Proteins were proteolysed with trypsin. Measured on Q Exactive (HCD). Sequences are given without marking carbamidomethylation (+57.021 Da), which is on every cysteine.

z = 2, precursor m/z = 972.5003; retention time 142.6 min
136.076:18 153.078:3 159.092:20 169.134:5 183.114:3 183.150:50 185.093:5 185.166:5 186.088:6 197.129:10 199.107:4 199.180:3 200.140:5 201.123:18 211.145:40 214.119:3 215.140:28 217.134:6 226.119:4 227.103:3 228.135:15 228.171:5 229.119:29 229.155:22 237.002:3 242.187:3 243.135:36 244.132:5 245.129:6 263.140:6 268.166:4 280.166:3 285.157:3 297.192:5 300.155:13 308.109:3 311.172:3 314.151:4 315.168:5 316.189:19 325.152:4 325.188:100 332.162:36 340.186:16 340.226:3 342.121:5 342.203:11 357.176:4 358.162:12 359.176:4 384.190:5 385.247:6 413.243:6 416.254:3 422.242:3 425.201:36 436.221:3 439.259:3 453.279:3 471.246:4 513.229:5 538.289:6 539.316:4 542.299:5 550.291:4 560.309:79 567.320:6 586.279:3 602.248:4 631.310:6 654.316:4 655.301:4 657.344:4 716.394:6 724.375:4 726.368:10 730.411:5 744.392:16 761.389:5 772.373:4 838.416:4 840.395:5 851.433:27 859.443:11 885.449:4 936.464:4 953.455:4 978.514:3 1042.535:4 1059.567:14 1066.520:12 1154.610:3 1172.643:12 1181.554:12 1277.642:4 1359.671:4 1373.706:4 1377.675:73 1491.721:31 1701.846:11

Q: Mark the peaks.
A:
m/z 136.076: imm. Y
m/z 159.092: imm. W
m/z 215.140: a2
m/z 243.135: b2
m/z 311.172: internal NPV
m/z 325.188: internal PLN
m/z 340.186: b3
m/z 422.242: internal PLNP
m/z 425.201: y3
m/z 453.279: b4
m/z 538.289: y4
m/z 550.291: b5-NH3
m/z 567.320: b5
m/z 654.316: internal PVDLDN
m/z 724.375: y5
m/z 838.416: y6
m/z 851.433: y14²⁺
m/z 953.455: y7
m/z 1066.520: y8
m/z 1181.554: y9
m/z 1359.671: y11-H2O
m/z 1377.675: y11
m/z 1491.721: y12
m/z 1701.846: y14

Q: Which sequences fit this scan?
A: LEPLNPVDLDNWIKDY
Match confidence: confident